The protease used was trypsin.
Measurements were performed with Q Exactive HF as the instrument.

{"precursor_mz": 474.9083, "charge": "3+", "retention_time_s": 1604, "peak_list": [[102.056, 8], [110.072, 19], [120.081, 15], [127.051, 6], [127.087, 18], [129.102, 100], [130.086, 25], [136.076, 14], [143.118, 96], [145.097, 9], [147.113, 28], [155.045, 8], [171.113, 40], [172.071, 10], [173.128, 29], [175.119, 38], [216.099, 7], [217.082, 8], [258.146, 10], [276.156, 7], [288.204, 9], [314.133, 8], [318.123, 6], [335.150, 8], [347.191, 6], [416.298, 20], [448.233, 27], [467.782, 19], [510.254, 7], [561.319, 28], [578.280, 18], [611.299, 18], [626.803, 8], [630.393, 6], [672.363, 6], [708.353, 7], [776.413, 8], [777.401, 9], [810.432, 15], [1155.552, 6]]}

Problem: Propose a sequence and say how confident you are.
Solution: AVPTDEAKTYAEK - near certain, 99%

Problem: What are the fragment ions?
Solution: 147.113 (y1) | 276.156 (y2) | 347.191 (y3) | 510.254 (y4) | 611.299 (y5) | 810.432 (y7) | 1155.552 (y10) | 578.280 (y10^2) | 626.803 (y11^2) | 171.113 (b2) | 129.102 (y1-H2O) | 130.086 (y1-NH3) | 258.146 (y2-H2O) | 448.233 (b9-H2O^2) | 143.118 (a2) | 217.082 (internal TD) | 314.133 (internal PTD) | 102.056 (Imm-E) | 136.076 (Imm-Y)